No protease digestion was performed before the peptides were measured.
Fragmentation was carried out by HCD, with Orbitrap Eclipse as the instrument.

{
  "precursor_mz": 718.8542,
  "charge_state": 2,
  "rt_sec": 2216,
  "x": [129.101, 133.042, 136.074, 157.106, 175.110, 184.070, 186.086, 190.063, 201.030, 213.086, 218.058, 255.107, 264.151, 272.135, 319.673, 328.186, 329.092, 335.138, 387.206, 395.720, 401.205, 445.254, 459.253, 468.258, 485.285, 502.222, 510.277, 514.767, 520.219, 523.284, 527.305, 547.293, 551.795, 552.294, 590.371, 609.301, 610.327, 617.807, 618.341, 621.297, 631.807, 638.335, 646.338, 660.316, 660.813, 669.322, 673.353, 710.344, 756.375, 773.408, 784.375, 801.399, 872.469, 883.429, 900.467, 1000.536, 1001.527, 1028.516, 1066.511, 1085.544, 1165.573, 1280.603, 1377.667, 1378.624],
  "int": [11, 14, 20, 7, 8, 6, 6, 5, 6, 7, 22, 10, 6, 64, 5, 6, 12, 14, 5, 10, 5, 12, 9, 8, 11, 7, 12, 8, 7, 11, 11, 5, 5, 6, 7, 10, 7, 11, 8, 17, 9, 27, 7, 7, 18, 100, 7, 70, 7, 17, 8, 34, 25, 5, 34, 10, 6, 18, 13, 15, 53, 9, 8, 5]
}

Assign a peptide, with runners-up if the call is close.
RDVRQYVQGC[Carbamidomethyl]GV
How sure: 99%
Other candidates: none in contention

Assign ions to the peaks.
ion	m/z
precursor-NH3++	710.344
b2	272.135
y10	1165.573
b6-NH3	801.399
b7-NH3	900.467
b5-NH3	638.335
GC[Carbamidomethyl] internal	218.058
imm(Y)	136.074
b8-NH3	1028.516
b9-NH3	1085.544
imm(C(cam))	133.042
y3	335.138
y9	1066.511
b4-NH3	510.277
b8++	523.284
b4	527.305
b2-NH3	255.107
b10++	631.807
b7++	459.253
y11	1280.603
y2	175.110
b8-NH3++	514.767
b11++	660.316
y5	520.219
QG internal	186.086
b9++ iso1	552.294
b9++	551.795
GC[Carbamidomethyl]-CO internal	190.063
b6-NH3++	401.205

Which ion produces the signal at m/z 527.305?
For m/z 527.305, the assignment is b4: the first 4 residues (RDVR), charge 1+.

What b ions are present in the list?
b2, b4, b7, b8, b9, b10 and b11.

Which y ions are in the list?
y2, y3, y5, y9, y10 and y11.